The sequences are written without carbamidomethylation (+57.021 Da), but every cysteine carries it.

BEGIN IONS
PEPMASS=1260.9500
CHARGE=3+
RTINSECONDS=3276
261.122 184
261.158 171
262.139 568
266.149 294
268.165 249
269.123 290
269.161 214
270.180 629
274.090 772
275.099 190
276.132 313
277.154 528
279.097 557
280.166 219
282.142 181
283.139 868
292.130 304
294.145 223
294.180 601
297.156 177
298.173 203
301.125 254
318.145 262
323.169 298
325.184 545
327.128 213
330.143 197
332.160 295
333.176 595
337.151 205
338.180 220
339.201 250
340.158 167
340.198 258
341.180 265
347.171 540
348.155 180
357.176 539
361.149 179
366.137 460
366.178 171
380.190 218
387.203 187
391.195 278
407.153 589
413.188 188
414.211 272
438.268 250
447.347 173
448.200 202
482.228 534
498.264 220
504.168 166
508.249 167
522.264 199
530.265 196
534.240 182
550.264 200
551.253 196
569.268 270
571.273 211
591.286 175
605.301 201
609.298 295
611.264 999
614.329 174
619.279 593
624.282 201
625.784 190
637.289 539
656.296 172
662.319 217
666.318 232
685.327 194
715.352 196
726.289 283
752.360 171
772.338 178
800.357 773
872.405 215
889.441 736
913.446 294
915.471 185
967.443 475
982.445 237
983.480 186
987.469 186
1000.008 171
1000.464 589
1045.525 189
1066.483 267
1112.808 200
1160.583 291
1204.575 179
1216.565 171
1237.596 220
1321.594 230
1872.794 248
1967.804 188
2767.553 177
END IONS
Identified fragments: 262.139 y2+, 333.176 y3+, 448.200 y4+, 611.264 y5+, 726.289 y6+, 967.443 y8+, 637.289 b6+, 800.357 b7+, 913.446 b8+, 1000.464 b9+, 482.228 b5-H2O+, 619.279 b6-H2O+, 982.445 b9-H2O+, 625.784 b12-H2O++, 609.298 a6+, 269.123 internal PNG, 270.180 internal VGL, 280.166 internal ISP-H2O, 298.173 internal ISP, 338.180 internal SLH, 357.176 internal IQD, 387.203 internal LWS, 407.153 internal NEY, 414.211 internal LHY
Top candidate: SPDSLHYISPNGVNEYLTALWSVGLVIQDYDADK isolated at M+1
Probability correct: 75%
Other candidates: SPDSLHYISPN[+0.9840]GVNEYLTALWSVGLVIQDYDADK (10%)
Protein match: Copine-3 (CPNE3, O75131) | Location: 307-340 | Protein's organism: Homo sapiens | Precursor neutral mass: 3779.828 Da (M+1 peak)

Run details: Sample from Homo sapiens. Recorded for this sample: material: urinary exosomes. Digested with trypsin. The fragments were produced by HCD.